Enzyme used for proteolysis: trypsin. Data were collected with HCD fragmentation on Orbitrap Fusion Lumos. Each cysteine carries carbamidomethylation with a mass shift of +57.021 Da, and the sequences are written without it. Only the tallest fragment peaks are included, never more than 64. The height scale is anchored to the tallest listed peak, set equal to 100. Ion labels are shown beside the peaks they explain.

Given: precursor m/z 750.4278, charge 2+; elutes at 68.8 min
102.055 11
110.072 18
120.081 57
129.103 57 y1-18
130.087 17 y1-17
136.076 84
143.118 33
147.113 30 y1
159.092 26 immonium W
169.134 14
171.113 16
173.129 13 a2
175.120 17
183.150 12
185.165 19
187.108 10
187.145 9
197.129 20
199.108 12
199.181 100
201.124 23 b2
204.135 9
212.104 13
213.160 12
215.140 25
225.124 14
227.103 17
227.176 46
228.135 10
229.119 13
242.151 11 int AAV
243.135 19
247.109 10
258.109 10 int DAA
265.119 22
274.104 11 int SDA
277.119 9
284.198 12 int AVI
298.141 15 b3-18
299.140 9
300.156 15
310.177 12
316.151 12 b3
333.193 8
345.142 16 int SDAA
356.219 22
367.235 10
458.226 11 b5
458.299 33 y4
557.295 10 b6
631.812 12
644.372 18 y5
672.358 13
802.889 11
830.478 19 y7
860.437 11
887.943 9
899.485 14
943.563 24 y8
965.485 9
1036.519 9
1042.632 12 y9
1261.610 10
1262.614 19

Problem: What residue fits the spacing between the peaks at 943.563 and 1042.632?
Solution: Peak-to-peak difference 99.069; matches valine (V), residue mass 99.068.

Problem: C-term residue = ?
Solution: Lysine, symbol K.

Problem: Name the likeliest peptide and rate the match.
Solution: LSDAAVISVWPTIK
ID confidence: 0.99
Competing matches: n/a

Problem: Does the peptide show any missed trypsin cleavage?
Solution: No site was missed.

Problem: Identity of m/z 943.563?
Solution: The signal at m/z 943.563 corresponds to y8, namely the last 8 residues (ISVWPTIK), charge 1+.

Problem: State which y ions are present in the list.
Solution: y1, y4, y5, y7, y8 and y9.

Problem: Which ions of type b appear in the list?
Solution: b2, b3, b5 and b6.